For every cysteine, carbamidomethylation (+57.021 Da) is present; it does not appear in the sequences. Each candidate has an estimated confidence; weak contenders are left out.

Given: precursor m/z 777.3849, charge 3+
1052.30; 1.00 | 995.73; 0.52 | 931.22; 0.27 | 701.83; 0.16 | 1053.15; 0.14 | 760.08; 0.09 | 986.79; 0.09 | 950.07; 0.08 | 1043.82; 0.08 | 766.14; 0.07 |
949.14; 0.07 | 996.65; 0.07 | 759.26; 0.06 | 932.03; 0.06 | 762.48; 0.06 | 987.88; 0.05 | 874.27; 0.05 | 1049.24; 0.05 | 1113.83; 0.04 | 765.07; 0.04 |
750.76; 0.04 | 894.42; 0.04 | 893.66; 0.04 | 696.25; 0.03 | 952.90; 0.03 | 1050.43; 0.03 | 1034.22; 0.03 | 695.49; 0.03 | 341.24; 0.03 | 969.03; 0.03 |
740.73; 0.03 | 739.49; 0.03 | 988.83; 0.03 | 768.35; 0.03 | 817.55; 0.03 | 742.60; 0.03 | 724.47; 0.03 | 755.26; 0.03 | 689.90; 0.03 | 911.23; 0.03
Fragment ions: 931.22 = y16 2+; 995.73 = y17 2+; 1052.30 = y18 2+; 701.83 = y18 3+; 341.24 = b3; 1043.82 = y18-NH3 2+; 986.79 = y17-H2O 2+ or y17-NH3 2+
ID: NIIENNDGPFENSTIQHIFK
Confidence: 0.90
Formula: C103H156N28O34; Calculated monoisotopic mass: 2329.1339 Da; Mass error: -0.4 ppm; Share of listed intensity explained: 58%; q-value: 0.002; Source protein: Protein AroA(G) (aroA, P39912); Order taken from the database: N1-I2, N5-K20

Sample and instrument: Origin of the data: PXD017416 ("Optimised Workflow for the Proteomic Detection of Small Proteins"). The analysed material came from Bacillus subtilis subsp. subtilis str. 168. Sample conditions: strain: 168 trp+; material: cells (intracellular proteins); extract: Lys-C digest; method: LTQ Orbitrap Elite, CID. MS2 fragmentation method: CID. MS2 resolution: low (0.5 m/z tolerance).